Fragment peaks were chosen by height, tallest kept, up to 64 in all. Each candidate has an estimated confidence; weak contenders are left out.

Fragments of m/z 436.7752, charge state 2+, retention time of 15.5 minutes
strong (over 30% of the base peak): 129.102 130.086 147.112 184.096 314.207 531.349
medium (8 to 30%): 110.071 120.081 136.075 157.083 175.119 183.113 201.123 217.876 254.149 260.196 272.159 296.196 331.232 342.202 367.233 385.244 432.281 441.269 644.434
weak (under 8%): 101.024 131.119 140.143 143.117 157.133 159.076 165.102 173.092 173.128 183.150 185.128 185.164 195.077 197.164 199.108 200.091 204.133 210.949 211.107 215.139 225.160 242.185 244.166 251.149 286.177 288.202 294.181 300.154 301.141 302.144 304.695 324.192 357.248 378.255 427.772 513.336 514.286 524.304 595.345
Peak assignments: y_1-H2O 129.102, y_1-NH3 130.086, y_1 147.112, int(AI-CO) 157.133, int(TA) 173.092, int(AI) 185.128, a_1 201.123, y_2-H2O 242.185, int(VTA-H2O) 254.149, y_2 260.196, int(VTA) 272.159, int(TAI) 286.177, a_2 314.207, b_2-H2O 324.192, y_3 331.232, b_2 342.202, int(LVTA) 385.244, parent-H2O++ 427.772, y_4 432.281, b_3 441.269, y_5-H2O 513.336, b_4-H2O 524.304, y_5 531.349, b_5-H2O 595.345, y_6 644.434
Match: K[+100.0160]LVTAIK, probability 0.99
Mods: succinylation on K1; Calculated monoisotopic mass: 871.5379 Da; Precursor error: -2.3 ppm; Backbone bonds with an ion: 6 of 6; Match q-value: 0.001; Protein: Selenoprotein W (Selenow, P63300); Position in protein: 75-81; Taxon: Mus musculus; Measured neutral mass: 871.536 Da; Order not fixed by the main ion series: none

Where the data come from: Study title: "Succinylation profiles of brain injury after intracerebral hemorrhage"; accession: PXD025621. The sample derives from Mus musculus. Recorded for this sample: strain: C57BL/6; material: brain tissue; treatment: sham (saline injection); time: 3 days after surgery; extract: succinyllysine-enriched peptides. The protease here was trypsin. Fragmentation: HCD; instrument: Q Exactive HF.